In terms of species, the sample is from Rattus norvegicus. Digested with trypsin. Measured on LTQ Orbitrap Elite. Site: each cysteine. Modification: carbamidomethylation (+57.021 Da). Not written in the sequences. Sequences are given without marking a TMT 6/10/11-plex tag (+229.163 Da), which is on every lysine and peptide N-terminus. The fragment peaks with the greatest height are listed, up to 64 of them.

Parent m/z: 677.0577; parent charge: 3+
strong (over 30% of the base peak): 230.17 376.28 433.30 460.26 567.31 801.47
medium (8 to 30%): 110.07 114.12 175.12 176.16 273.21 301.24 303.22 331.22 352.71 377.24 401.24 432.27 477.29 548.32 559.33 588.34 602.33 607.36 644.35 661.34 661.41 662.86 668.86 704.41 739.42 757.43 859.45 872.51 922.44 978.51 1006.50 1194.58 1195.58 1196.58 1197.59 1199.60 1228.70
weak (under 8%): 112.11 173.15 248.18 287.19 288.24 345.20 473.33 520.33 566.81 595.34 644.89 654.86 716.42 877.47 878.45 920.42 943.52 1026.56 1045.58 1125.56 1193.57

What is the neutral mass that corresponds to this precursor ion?
The value is 2028.151 Da, the product of (m/z − 1.00728) and 3.

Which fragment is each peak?
376.28 y1
433.30 y2
520.33 y3
607.36 y4
704.41 y5
352.71 y5++
801.47 y6
401.24 y6++
872.51 y7
559.33 b3
757.43 b5
943.52 b7
1228.70 b10
739.42 b5-H2O
1026.56 b8-H2O
230.17 intact tag

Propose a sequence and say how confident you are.
#1 LESPTVSTLAPPSSGK, probability 99%